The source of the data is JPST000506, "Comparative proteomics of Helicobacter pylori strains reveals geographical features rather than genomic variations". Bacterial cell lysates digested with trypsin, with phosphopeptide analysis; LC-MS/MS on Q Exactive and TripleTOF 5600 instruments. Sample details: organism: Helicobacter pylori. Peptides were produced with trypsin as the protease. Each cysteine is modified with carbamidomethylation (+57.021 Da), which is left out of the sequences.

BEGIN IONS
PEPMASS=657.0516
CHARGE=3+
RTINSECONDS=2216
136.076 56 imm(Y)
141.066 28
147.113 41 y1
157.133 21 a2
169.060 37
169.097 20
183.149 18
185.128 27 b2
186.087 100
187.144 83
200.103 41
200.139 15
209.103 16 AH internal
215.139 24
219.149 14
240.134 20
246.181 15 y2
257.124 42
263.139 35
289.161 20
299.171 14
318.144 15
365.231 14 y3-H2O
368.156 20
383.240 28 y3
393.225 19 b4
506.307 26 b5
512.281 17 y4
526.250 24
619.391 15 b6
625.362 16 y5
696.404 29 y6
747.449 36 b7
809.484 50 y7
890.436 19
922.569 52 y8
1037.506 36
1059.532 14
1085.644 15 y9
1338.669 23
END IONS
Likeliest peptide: LAAHLIQHYLLALEHVK (confidence 0.60); else LAAHLIQHYLLAIEHVK (confidence 0.40)
The sequence fits with Ile and with Leu.